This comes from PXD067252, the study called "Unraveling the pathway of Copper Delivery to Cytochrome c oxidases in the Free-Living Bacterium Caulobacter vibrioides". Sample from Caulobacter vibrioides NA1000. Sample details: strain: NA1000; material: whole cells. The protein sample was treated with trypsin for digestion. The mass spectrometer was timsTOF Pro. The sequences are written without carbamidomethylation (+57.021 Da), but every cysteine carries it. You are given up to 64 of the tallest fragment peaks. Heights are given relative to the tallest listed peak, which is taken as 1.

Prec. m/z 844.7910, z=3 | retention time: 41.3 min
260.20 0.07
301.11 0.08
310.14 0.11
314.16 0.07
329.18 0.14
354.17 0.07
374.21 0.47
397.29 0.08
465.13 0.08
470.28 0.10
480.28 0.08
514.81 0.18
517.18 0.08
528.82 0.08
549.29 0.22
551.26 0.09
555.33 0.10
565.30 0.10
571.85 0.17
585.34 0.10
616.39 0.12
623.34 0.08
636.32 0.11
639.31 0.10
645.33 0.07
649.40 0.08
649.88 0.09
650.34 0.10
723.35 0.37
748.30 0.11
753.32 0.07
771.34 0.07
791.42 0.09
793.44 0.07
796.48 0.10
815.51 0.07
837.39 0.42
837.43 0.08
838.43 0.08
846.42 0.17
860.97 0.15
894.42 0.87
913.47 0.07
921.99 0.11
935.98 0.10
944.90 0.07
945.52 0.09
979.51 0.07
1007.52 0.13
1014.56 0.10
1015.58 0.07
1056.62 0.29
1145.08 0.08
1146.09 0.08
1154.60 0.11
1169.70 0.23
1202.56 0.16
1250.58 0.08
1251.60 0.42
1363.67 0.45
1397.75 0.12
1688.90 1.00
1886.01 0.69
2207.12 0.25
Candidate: LLVNDKPYLILGGELGNSSSSDLK, probable
PTMs: none | Chemical formula: C112H186N28O38 | Calculated monoisotopic mass: 2531.3483 Da | Explained intensity: 39% | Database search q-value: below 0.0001 | From protein: Beta-galactosidase (CCNA_02891, A0A0H3CBS5) | Position in protein: 136-159 | Measured neutral mass: 2531.351 Da
Peak assignments: 260.20 [y2]; 374.21 [int PYL]; 528.82 [b9++]; 549.29 [y5]; 585.34 [b10++]; 636.32 [y6]; 723.35 [y7]; 837.39 [y8]; 894.42 [y9]; 1007.52 [y10]; 1056.62 [b9]; 1145.08 [y22-NH3++]; 1169.70 [b10]; 1250.58 [y13]; 1363.67 [y14]; 2207.12 [y21]